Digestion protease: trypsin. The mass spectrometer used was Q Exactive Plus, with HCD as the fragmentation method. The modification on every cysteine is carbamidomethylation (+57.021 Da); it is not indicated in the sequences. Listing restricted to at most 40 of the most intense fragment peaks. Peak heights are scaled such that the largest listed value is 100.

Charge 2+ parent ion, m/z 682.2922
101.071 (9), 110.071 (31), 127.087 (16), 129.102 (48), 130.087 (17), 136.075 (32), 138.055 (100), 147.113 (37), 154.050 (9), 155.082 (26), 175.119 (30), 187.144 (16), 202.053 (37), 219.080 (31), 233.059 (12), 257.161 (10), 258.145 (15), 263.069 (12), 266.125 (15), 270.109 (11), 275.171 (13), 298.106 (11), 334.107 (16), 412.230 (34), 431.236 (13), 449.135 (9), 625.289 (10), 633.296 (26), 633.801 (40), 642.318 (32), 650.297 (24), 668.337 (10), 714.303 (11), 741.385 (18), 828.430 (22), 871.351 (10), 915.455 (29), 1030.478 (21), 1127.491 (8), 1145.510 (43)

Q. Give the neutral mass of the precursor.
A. From (m/z − 1.00728) × 2 we get 1362.570 Da.

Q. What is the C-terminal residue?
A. Lysine, written K.

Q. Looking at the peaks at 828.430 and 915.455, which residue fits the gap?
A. For a gap of 87.025, the match is serine (S), with residue mass 87.032.

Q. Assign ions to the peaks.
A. 147.113 [y1 +K], 275.171 [y2 +Q], 412.230 [y3 +H], 642.318 [y5 +TE], 741.385 [y6 +V], 828.430 [y7 +S], 915.455 [y8 +S], 1030.478 [y9 +D], 1145.510 [y10 +D], 219.080 [b2 +AM(+15.99)], 334.107 [b3 +D], 449.135 [b4 +D], 129.102 [y1-H2O], 130.087 [y1-NH3], 257.161 [y2-H2O], 258.145 [y2-NH3], 625.289 [y5-NH3], 1127.491 [y10-H2O], 155.082 [b2-CH4SO], 270.109 [b3-CH4SO], 650.297 [p-CH4SO(2+)], 263.069 [internal M(+15.99)D], 266.125 [internal HQ], 101.071 [imm Q], 110.071 [imm H]

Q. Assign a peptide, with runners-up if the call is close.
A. AM(+15.99)DDSSVTEHQK
Confidence: 0.99

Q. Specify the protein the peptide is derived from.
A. Carnitine O-acetyltransferase (CRAT, P43155), residues 481 to 492.